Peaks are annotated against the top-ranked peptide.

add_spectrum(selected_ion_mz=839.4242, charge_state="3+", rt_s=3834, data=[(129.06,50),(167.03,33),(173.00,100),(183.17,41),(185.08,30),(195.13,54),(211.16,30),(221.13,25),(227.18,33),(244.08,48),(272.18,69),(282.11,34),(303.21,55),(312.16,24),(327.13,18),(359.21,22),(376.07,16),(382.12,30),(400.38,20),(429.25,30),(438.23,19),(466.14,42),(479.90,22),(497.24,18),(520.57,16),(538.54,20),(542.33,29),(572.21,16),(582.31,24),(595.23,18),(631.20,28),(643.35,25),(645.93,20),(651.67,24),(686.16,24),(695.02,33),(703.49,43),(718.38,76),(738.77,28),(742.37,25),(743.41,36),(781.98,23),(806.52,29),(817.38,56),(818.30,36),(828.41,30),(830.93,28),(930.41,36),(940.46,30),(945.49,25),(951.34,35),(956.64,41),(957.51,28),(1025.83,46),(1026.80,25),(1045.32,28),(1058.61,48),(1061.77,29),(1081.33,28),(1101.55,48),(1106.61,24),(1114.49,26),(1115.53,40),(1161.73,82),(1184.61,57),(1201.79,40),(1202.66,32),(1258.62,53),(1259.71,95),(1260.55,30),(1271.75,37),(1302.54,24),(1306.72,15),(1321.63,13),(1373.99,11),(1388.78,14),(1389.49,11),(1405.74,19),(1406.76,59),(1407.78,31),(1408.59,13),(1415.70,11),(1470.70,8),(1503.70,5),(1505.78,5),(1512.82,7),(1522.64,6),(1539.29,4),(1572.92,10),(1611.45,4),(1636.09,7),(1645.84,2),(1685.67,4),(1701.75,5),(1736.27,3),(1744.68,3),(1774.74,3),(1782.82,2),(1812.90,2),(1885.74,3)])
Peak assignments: 303.21 (y2); 631.20 (y6); 718.38 (y7); 817.38 (y8); 930.41 (y9); 1101.55 (y11); 1271.75 (y13); 1025.83 (y20++); 1061.77 (y21++); 1161.73 (y23++); 195.13 (b2); 282.11 (b3); 466.14 (b5); 327.13 (b7++); 538.54 (b10++); 1302.54 (b13); 651.67 (b13++); 1415.70 (b14); 1885.74 (b19); 1114.49 (b11-H2O); 167.03 (a2); 438.23 (a5); 818.30 (y8 M+1)
Suggested sequence: GHSLAGEEFM(+15.99)GLGLGNLVSGGVDKR
Estimated probability: 99%
PTMs: oxidation on M10
Matched intensity: 30%
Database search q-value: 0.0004
Neutral mass: 2515.251 Da

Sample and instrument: Sample from Mus musculus. Conditions of this sample: strain: Swiss; material: brain synaptic membrane fraction; time: postnatal day 15; extract: co-immunoprecipitation, on-bead tryptic digest. Protease: trypsin. Measured on Orbitrap Fusion (HCD). Fragment masses are of low resolution, good to about 0.5 m/z.